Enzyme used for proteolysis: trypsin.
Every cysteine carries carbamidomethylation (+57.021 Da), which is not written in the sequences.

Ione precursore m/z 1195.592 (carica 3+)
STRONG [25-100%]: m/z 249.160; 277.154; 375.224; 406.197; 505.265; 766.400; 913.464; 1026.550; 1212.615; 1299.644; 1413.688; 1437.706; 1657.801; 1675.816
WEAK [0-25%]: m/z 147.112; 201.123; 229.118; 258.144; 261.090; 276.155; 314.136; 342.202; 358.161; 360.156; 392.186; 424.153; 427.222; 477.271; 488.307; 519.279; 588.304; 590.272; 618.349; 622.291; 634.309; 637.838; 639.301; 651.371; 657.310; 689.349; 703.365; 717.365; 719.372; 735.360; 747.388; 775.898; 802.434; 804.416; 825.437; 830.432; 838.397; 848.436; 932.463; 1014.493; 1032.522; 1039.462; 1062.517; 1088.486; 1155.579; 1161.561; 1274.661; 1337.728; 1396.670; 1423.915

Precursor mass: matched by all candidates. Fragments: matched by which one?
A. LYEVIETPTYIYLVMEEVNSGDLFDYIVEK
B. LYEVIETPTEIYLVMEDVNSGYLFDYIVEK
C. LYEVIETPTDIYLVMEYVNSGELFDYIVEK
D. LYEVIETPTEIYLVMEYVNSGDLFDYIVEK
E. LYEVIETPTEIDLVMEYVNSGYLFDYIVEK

The peptide is LYEVIETPTDIYLVMEYVNSGELFDYIVEK (C). b and y ions matched: 14 for A, 14 for B, 21 for C, 14 for D and 14 for E.

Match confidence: firm
Fragment annotation:
147.112 y1
276.155 y2
375.224 y3
488.307 y4
651.371 y5
766.400 y6
913.464 y7
1026.550 y8
1212.615 y10
1299.644 y11
1413.688 y12
1675.816 y14
277.154 b2
406.197 b3
505.265 b4
618.349 b5
747.388 b6
848.436 b7
1161.561 b10
1274.661 b11
1437.706 b12
258.144 y2-H2O
1396.670 y12-NH3
1657.801 y14-H2O
830.432 b7-H2O
249.160 a2
477.271 a4
201.123 internal-EV-CO
229.118 internal-EV
261.090 internal-ME
314.136 internal-PTD
342.202 internal-EVI
360.156 internal-VME
424.153 internal-MEY
703.365 internal-PTDIYL